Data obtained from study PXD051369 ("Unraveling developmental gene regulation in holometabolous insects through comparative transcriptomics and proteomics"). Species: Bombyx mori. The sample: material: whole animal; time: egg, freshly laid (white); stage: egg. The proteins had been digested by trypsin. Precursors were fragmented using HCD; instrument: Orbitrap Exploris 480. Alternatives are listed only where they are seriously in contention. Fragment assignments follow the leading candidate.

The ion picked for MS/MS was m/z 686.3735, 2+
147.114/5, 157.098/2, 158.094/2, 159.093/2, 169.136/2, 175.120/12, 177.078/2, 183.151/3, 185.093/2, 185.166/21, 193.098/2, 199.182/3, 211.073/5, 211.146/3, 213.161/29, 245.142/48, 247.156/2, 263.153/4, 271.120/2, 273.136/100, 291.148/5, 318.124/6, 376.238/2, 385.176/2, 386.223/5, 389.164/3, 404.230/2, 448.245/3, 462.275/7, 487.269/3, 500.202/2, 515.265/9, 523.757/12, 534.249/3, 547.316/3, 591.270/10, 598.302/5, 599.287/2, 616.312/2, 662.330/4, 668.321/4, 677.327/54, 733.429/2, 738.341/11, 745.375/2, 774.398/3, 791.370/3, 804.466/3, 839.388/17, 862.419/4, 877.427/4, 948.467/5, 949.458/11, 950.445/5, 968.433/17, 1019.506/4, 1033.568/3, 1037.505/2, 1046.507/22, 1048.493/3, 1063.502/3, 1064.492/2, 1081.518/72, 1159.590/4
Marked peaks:
147.114  y1
185.166  a2
213.161  b2
448.245  y4
523.757  y10^2
547.316  y5
662.330  y6
791.370  y7
862.419  y8
949.458  y9
1046.507  y10
1159.590  y11
Call: IVLPSAEDVATEK, very high
Mods: none
Chemical formula: C60H102N14O22
Precursor error: +2.3 ppm
Backbone bonds with an ion: 9 of 12
Protein: Thymosin isoform 1 (733028, Q1HPK5)
Organism: Bombyx mori
Precursor neutral mass: 1370.732 Da
Residues whose order the peaks leave open: I1-V2, A10-E12